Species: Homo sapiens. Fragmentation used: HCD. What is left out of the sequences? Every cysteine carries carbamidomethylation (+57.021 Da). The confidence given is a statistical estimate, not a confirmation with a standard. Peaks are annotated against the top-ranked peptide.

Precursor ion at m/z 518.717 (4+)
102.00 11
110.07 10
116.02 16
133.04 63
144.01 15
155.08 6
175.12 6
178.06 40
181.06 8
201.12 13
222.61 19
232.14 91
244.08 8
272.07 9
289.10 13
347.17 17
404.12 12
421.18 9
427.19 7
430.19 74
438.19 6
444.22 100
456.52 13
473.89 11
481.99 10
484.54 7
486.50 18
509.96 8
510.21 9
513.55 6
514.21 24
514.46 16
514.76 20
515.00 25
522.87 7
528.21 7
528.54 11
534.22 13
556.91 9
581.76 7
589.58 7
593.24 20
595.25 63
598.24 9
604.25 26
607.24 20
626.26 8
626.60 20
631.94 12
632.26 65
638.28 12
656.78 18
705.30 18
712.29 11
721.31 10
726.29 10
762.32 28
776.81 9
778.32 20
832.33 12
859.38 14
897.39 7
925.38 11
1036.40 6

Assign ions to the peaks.
y4+ (444.22), y2+ (232.14), y8++ (430.19), a1+ (133.04), y15+++ (595.25), y7+ (762.32), y5+ (604.25), prec-H2O++++ (514.21), b9++ (607.24), y13++ (778.32), y4++ (222.61), y11++ (656.78), y6+ (705.30), y3+ (347.17), prec-NH3++++ (514.46), y8+ (859.38), b11+++ (456.52), b2+ (289.10), b3+ (404.12), y12-H2O++ (712.29), Imm-H (110.07), b12-NH3++ (726.29), y12++ (721.31), y8-H2O++ (421.18), b2-NH3+ (272.07), y14+++ (556.91), b9-H2O++ (598.24), y4-NH3+ (427.19), internal PG (155.08), y11+++ (438.19), y1+ (175.12)

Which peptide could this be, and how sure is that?
CQDINECRHPGTCPDGR (near certain)

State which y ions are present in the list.
y1, y2, y3, y4, y5, y6, y7, y8, y11, y12, y13, y14 and y15.

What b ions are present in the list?
b2, b3, b9 and b11.